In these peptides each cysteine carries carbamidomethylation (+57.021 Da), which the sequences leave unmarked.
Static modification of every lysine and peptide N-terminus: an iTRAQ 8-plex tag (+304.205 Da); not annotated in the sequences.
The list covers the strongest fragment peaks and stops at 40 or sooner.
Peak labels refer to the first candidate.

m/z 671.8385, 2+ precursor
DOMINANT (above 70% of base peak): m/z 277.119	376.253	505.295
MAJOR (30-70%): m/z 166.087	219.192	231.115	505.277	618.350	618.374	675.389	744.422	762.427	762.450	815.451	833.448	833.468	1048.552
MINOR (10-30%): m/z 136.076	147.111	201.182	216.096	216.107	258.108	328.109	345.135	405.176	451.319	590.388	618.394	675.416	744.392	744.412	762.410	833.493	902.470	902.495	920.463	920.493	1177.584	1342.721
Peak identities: 166.09 = y1, 376.25 = b1, 505.30 = b2, 618.37 = b3, 675.39 = b4, 762.43 = b5, 833.47 = b6, 920.49 = b7, 1048.55 = b8, 1177.58 = b9, 277.12 = y2-H2O, 405.18 = y3-H2O, 744.42 = b5-H2O, 815.45 = b6-H2O, 902.50 = b7-H2O, 590.39 = a3, 216.10 = internal-SQ, 258.11 = internal-QE
Suggested sequence: AEIGSASQEF
Assignment confidence: secure
Runners-up: none close
Modifications: only the fixed ones
Molecular formula: C51[13C]7H91N14[15N]O21
Calculated monoisotopic mass: 1341.6719 Da
Share of listed intensity explained: 55%
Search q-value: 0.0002
Precursor neutral mass: 1341.662 Da

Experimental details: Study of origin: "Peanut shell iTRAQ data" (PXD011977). Organism(s): Arachis hypogaea. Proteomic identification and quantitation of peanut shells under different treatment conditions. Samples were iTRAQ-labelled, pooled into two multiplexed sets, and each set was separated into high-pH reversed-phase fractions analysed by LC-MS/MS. Recorded for this sample: run type: fraction series; material: shell; extract: high-pH reversed-phase peptide fraction; itraq channels: mixed treatment conditions. Cleavage enzyme: trypsin. Measurements were performed with TripleTOF 5600 as the instrument.